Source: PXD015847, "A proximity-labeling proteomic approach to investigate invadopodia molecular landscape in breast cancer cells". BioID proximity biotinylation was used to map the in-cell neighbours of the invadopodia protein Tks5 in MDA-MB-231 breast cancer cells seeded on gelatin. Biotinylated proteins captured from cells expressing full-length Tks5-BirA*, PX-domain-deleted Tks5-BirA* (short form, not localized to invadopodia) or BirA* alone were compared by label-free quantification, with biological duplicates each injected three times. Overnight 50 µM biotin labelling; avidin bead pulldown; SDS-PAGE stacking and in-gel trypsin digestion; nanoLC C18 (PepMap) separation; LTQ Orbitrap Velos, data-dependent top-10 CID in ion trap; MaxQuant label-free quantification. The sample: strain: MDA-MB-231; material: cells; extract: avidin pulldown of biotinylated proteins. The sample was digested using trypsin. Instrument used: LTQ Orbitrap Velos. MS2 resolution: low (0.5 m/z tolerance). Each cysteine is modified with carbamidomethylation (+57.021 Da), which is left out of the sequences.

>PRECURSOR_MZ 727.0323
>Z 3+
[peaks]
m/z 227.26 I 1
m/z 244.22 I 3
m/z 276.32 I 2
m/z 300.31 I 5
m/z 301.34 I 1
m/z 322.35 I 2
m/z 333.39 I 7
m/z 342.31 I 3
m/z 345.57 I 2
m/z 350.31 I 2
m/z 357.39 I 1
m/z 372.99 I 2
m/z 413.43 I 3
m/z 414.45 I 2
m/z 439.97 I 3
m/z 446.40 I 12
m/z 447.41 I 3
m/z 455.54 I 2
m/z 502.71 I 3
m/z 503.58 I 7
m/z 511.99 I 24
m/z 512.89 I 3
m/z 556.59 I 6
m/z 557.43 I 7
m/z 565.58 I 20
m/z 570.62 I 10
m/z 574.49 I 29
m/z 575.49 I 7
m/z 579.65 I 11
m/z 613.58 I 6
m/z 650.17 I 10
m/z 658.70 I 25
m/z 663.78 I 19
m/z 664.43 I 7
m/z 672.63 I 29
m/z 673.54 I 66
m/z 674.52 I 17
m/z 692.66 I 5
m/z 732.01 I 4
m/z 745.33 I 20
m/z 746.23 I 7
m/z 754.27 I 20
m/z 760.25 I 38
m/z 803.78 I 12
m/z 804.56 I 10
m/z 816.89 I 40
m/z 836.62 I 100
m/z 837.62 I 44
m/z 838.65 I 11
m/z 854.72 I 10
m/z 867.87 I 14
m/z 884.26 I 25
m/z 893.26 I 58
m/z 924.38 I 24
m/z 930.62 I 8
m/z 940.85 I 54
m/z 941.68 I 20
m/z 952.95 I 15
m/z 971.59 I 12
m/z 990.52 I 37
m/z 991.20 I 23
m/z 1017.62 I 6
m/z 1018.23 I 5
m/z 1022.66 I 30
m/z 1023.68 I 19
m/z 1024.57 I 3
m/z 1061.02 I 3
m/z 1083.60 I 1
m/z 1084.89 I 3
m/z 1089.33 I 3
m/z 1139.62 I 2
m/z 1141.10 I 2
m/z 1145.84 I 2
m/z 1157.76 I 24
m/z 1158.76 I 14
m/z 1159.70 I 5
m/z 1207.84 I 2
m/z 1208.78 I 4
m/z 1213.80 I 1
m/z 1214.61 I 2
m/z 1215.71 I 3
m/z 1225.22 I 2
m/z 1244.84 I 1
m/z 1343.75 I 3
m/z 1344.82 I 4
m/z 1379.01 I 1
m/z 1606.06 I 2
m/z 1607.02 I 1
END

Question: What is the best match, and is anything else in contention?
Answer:
- AEVIDKNSGGWWYVQIGEK (confident)

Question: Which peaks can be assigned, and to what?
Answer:
y2 276.32
b3 300.31
y3 333.39
b4 413.43
y4 446.40
y4 isotope 447.41
y8++ 511.99
y5-NH3 557.43
b11-H2O++ 570.62
y5 574.49
y5 isotope 575.49
b11++ 579.65
b12++ 672.63
y6 673.54
y6 isotope 674.52
b13-H2O++ or b13-NH3++ 745.33
b13++ 754.27
b14++ 803.78
y7 836.62
y7 isotope 837.62
b15++ 867.87
y15++ 884.26
b16++ 924.38
y16++ 940.85
b17++ 952.95
b10 971.59
y8 1022.66
y8 isotope 1023.68
b11-H2O 1139.62
b11 1157.76
b11 isotope 1158.76
y9 1208.78
b12 1343.75
b14 1606.06
b14 isotope 1607.02

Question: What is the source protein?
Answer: SH3 and PX domain-containing protein 2A (SH3PXD2A, Q5TCZ1), residues 475 to 493.

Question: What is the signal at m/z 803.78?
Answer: You are looking at b14++ at m/z 803.78, which corresponds to the first 14 residues (AEVIDKNSGGWWYV), charge 2+.